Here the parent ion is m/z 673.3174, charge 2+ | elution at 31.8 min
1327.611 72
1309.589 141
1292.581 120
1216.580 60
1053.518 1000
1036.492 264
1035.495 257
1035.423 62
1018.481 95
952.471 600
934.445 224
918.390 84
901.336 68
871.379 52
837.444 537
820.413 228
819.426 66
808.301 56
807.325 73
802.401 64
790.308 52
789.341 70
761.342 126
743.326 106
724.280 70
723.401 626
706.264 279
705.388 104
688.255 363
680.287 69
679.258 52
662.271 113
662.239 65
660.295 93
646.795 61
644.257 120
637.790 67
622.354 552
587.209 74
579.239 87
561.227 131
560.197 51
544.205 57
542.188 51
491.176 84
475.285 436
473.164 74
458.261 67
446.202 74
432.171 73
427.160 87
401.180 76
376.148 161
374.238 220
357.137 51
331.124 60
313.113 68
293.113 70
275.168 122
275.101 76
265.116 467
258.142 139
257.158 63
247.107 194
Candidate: EYTDNTFTVQK
Assignment confidence: 0.99
Modified residues: none; Elemental formula: C59H88N14O22; Precursor error: +0.4 ppm; Share of listed intensity explained: 63%; Bonds covered: 9 of 10; Residues whose order the peaks leave open: Q10-K11
Peak assignments:
257.16 → y2-H2O+
258.14 → y2-NH3+
265.12 → a2+
275.10 → b2-H2O+
275.17 → y2+
293.11 → b2+
313.11 → internal TDN-H2O
331.12 → internal TDN
374.24 → y3+
376.15 → b3-H2O+
432.17 → internal TDNT
458.26 → y4-NH3+
475.29 → y4+
491.18 → b4-H2O+
622.35 → y5+
705.39 → y6-H2O+
706.26 → b6-H2O+
723.40 → y6+
724.28 → b6+
819.43 → y7-H2O+
820.41 → y7-NH3+
837.44 → y7+
952.47 → y8+
1036.49 → y9-NH3+
1053.52 → y9+
1216.58 → y10+

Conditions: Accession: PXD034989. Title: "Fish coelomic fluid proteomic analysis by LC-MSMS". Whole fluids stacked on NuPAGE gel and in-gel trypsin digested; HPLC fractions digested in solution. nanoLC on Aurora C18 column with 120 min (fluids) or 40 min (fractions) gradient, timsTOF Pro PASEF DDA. The proteins underwent trypsin digestion. Acquired on timsTOF Pro.